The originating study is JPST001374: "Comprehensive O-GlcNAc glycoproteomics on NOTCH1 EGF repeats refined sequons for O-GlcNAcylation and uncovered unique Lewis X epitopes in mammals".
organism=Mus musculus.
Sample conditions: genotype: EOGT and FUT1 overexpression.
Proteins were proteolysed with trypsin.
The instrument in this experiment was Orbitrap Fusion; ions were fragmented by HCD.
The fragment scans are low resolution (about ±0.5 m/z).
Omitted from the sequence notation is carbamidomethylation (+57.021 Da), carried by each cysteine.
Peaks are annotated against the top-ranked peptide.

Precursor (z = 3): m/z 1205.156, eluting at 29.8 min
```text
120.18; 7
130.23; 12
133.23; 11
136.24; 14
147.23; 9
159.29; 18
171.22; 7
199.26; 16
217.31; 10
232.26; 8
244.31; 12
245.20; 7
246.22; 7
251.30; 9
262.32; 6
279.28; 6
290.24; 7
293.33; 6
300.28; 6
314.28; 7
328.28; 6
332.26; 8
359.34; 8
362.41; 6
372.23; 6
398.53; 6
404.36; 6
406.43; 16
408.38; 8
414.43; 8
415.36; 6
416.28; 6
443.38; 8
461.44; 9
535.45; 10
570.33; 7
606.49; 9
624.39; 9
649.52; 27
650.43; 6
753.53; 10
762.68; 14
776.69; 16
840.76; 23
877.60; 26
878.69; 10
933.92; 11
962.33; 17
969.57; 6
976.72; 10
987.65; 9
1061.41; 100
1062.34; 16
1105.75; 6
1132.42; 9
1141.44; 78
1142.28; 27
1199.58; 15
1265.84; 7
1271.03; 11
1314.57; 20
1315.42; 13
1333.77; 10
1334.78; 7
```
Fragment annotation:
- 147.23: y1 +K
- 406.43: y3 +CV
- 535.45: y4 +E
- 649.52: y5 +N
- 762.68: y6 +I
- 877.60: y7 +D
- 976.72: y8 +V
- 1105.75: y9 +E
- 1265.84: y10 +C
- 776.69: y13(2+) +GQT
- 840.76: y14(2+) +Q
- 962.33: y16(2+) +GW
- 1061.41: y18(2+) +PT
- 1141.44: y19(2+) +C
- 1271.03: y21(2+) +CV
- 217.31: b2 +ES
- 461.44: b4 +ED
- 624.39: b5 +Y
- 753.53: b6 +E
- 987.65: b8 +SF
- 1333.77: b11 +SCV
- 130.23: y1-NH3
- 1132.42: y19-H2O(2+)
- 199.26: b2-H2O
- 328.28: b3-H2O
- 443.38: b4-H2O
- 606.49: b5-H2O
- 969.57: b8-H2O
- 1199.58: p-H2O(3+)
- 120.18: immonium F
- 136.24: immonium Y
- 159.29: immonium W
- 650.43: y5 iso1
- 878.69: y7 iso1
- 1334.78: b11 iso1
Suggested sequence: ESEDYESFSCVCPTGWQGQTCEVDINECVK
Probability: 0.99
Modified residues: only the fixed ones; Elemental formula: C149H221N39O58S4; Explained intensity: 69%; Bonds covered: 20 of 29; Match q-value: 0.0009; Measured neutral mass: 3612.446 Da; Stretches of unproven order: E1-S2, E3-D4, S7-F8, C10-V11, P13-T14, G15-W16, G18-T20, C28-V29